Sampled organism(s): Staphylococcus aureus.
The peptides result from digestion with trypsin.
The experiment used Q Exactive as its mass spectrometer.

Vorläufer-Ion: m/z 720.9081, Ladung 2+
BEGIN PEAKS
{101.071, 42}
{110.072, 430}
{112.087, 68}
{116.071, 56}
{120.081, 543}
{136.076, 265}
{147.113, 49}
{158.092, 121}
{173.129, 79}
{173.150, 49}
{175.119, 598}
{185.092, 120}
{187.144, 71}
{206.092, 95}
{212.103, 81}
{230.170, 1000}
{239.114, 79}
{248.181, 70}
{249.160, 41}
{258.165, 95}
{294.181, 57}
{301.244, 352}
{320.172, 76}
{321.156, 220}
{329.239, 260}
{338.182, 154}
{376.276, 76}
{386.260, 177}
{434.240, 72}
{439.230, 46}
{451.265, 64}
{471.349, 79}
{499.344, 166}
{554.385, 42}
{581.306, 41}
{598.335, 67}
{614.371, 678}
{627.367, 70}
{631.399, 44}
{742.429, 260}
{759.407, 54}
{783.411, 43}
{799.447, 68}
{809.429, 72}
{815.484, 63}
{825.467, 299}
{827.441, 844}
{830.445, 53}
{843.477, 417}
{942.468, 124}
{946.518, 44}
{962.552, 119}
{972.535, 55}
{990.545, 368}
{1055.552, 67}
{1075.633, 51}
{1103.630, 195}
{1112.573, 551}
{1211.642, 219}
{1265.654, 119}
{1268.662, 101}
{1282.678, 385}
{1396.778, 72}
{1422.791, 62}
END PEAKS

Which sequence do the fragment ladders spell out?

The precursor is at m/z 720.9081, its charge is 2+, and its neutral mass is 1439.802 Da.

Stepping through the y ions from the C-terminus, beginning from water plus a proton (19.018):
y1 175.119: +156.101 = R
y2 338.182: +163.063 = Y
y3 451.265: +113.083 = L/I
y4 598.335: +147.070 = F
y6 827.441: +229.106 = possibly Q + T
y7 942.468: +115.027 = D
y8 1055.552: +113.084 = L/I
y9 1112.573: +57.021 = G
Between the last y ion and the whole peptide (MH+): 328.24 = V with the terminal +229.16

b ladder from the N-terminus, baseline proton = 1.007:
b1 329.239: +328.232 = V with the terminal +229.16
b2 386.260: +57.021 = G
b3 499.344: +113.084 = L/I
b4 614.371: +115.027 = D
b5 742.429: +128.058 = Q
b6 843.477: +101.048 = T
b7 990.545: +147.068 = F
b8 1103.630: +113.085 = L/I
What is left from the last b ion to MH+ less water: 319.17 = possibly R + Y

It matches [TMT6plex]-VGLDQTFLYR, which is 1439.798 Da by calculation. These steps cannot tell L from I.

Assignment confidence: 99%
Peaks accounted for:
* 101.07 = Imm-Q
* 112.09 = Imm-R-NH3
* 120.08 = Imm-F
* 136.08 = Imm-Y
* 158.09 = y1-NH3
* 175.12 = y1
* 230.17 = tag ion
* 301.24 = a1
* 320.17 = y2-H2O
* 321.16 = y2-NH3
* 329.24 = b1
* 338.18 = y2
* 386.26 = b2
* 434.24 = y3-NH3
* 451.27 = y3
* 471.35 = a3
* 499.34 = b3
* 581.31 = y4-NH3
* 598.34 = y4
* 614.37 = b4
* 742.43 = b5
* 809.43 = y6-H2O
* 815.48 = a6
* 825.47 = b6-H2O
* 827.44 = y6
* 843.48 = b6
* 942.47 = y7
* 962.55 = a7
* 972.54 = b7-H2O
* 990.55 = b7
* 1055.55 = y8
* 1075.63 = a8
* 1103.63 = b8
* 1112.57 = y9